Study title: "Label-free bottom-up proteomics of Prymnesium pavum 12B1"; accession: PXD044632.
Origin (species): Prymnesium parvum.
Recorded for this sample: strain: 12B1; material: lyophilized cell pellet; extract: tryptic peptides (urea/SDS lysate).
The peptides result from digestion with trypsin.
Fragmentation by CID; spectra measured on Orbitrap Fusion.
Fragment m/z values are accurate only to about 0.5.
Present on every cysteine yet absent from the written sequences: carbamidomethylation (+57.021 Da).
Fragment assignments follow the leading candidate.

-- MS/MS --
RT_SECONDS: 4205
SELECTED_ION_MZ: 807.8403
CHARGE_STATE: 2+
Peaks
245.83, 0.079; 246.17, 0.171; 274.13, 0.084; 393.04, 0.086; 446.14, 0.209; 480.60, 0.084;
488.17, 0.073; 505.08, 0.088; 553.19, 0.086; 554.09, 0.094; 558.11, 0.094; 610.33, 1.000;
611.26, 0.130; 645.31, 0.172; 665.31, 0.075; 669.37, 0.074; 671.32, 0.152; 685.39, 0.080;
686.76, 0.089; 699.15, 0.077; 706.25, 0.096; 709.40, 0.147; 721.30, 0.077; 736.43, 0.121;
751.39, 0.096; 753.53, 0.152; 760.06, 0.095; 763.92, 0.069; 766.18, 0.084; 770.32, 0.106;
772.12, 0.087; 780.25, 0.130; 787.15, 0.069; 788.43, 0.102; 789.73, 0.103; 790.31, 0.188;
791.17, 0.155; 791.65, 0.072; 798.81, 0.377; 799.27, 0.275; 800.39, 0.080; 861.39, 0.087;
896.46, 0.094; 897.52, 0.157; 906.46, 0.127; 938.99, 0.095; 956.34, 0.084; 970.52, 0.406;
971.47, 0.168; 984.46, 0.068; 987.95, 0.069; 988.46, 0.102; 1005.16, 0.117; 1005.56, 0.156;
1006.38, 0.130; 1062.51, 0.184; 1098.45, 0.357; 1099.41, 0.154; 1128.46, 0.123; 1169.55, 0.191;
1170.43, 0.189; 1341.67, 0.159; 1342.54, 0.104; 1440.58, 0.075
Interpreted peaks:
ion	m/z
y4	553.19
y5	610.33
y6	709.40
y8	970.52
y9	1098.45
y10	1169.55
y12	1341.67
y12++	671.32
b2	274.13
b4	446.14
b6	645.31
b8	906.46
b9	1005.56
b10	1062.51
b13	1440.58
b9-NH3	988.46
y2 or a2	246.17
precursor-H2O++	798.81
y5 iso1	611.26
y8 iso1	971.47
y9 iso1	1099.41
y12 iso1	1342.54
Putative peptide: CLGDAQCTVGCFAR
Conf.: 99%
Calculated monoisotopic mass: 1613.6749 Da; Precursor mass error: -5.5 ppm; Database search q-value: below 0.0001; Species: Prymnesium parvum; Residues the ladder does not order: C1-L2, G3-D4, C7-T8, C11-A13